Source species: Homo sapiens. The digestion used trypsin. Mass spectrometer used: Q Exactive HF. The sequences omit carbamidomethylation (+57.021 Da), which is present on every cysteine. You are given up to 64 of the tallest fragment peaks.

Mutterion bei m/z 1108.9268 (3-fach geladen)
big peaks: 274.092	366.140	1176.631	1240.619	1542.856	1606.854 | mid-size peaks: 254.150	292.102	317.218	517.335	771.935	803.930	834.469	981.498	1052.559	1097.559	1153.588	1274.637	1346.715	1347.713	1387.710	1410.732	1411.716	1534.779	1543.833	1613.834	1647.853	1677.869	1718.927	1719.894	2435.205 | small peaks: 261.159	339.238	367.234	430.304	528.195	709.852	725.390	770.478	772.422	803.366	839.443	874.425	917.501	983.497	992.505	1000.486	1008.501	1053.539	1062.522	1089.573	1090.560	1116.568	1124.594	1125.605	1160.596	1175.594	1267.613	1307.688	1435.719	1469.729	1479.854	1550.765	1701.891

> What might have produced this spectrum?
VLKDQVNTFDNIFIAPVGISTAM[Oxidation]GM[Oxidation]ISLGLK
Match probability: 99%
Not ruled out: nothing close

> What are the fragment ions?
internal PVG	254.150
y3	317.218
internal PVGI	367.234
y4	430.304
y5	517.335
y8-64	770.478
y16-64^2	771.935
y16^2	803.930
y8	834.469
y17^2	839.443
y9	981.498
y10	1052.559
y11	1153.588
b10	1160.596
y12-64	1176.631
y12	1240.619
b11	1274.637
b12	1387.710
y14	1410.732
b13	1534.779
y16-64	1542.856
y16	1606.854
b14	1647.853
y17	1677.869
b15-17	1701.891
b15	1718.927

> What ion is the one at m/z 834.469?
The peak at m/z 834.469 is the ion y8, which here means the last 8 residues (GMISLGLK), charge 1+.

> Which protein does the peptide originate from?
Heparin cofactor 2 (SERPIND1, P05546), residues 140 to 170.

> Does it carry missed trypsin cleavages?
Number missed: 1, directly after K3.

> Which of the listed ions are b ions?
b10, b11, b12, b13, b14 and b15.